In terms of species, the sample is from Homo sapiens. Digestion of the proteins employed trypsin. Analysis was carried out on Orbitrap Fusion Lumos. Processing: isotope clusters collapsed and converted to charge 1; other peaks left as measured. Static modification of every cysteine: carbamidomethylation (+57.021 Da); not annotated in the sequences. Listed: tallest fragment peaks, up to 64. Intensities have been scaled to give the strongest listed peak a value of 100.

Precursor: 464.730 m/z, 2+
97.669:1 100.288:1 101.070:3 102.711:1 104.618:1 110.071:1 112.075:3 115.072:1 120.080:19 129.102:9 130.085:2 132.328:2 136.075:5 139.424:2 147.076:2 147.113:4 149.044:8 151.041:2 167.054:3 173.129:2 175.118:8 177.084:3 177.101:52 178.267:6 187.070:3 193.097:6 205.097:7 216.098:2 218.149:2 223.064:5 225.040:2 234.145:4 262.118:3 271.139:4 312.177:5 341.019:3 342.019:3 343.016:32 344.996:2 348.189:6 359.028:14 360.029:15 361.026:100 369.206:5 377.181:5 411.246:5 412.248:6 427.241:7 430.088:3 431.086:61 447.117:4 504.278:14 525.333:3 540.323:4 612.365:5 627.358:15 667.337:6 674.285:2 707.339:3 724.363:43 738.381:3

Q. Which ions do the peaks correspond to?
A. immonium F at 120.08 | y1-H2O at 129.10 | y1-NH3 at 130.09 | immonium Y at 136.08 | y1 at 147.11 | a2 at 177.10 | b2 at 205.10 | y2 at 234.15 | b3 at 262.12 | y3 at 348.19 | internal GYK(fo) at 377.18 | y4 at 504.28 | y5 at 667.34 | y6-NH3 at 707.34 | y6 at 724.36

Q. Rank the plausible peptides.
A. GFGYK(fo)NSK
Reliability: 90%
Next best: none close

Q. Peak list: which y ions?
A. y1, y2, y3, y4, y5 and y6.

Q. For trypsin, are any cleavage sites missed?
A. None were missed.